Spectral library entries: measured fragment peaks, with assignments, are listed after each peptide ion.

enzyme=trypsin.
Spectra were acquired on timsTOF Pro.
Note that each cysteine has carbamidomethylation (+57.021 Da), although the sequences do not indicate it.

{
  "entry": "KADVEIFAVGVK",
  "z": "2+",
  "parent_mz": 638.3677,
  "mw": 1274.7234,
  "peak_list": [[253.166, 2], [269.161, 2], [279.168, 3], [285.178, 3], [298.136, 5, "b3-NH3"], [303.203, 8, "y3"], [315.157, 3], [316.200, 3], [318.180, 2, "int FAV"], [344.193, 4], [372.228, 4], [386.239, 14], [390.216, 3], [402.269, 2, "y4"], [403.269, 7], [415.186, 4], [437.741, 3, "b8(2+)"], [458.234, 3], [473.307, 8, "y5"], [484.253, 3], [500.273, 3], [520.240, 3], [523.235, 3], [524.295, 3], [526.249, 3, "b5-NH3"], [543.275, 10, "b5"], [560.303, 3], [562.252, 5], [567.299, 2], [571.320, 4], [599.342, 2], [604.307, 6], [618.329, 3], [620.376, 3, "y6"], [629.359, 5, "p-H2O(2+)"], [656.359, 12, "b6"], [675.329, 10], [684.352, 3], [685.326, 3], [696.284, 2], [713.386, 2], [718.374, 3], [733.427, 2], [733.457, 16, "y7"], [746.368, 8], [757.389, 2], [803.426, 5, "b7"], [845.497, 3], [857.434, 4, "b8-NH3"], [862.499, 23, "y8"], [863.532, 5], [874.470, 28, "b8"], [945.547, 5], [961.577, 6, "y9"], [973.521, 3, "b9"], [1000.518, 5], [1030.561, 12, "b10"], [1064.479, 4], [1076.611, 9], [1077.611, 10], [1130.627, 6], [1147.631, 22, "y11"], [1258.701, 12], [1275.729, 100, "p"]]
}
Est. probability: 99%

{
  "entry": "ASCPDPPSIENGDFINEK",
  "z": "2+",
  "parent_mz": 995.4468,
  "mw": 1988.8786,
  "peak_list": [[301.095, 3, "b3-H2O"], [319.107, 2, "b3"], [373.115, 3, "int CPD"], [390.195, 3, "y3"], [503.280, 1, "y4"], [513.177, 1, "b5-H2O"], [531.186, 13, "b5"], [628.240, 2, "b6"], [650.347, 3, "y5"], [810.361, 1], [812.321, 2, "b8"], [827.391, 1, "y15-H2O(2+)"], [836.396, 21, "y15(2+)"], [907.398, 2, "b9-H2O"], [925.405, 1, "b9"], [926.404, 3], [936.442, 3, "y8"], [956.430, 2], [1065.484, 10, "y9"], [1265.592, 1, "y11"], [1362.653, 3, "y12"], [1459.705, 66, "y13"], [1574.721, 3, "y14"], [1671.786, 40, "y15"], [1831.814, 15, "y16"], [1953.855, 3], [1971.868, 9], [1989.881, 100, "p"]]
}
Est. probability: 99%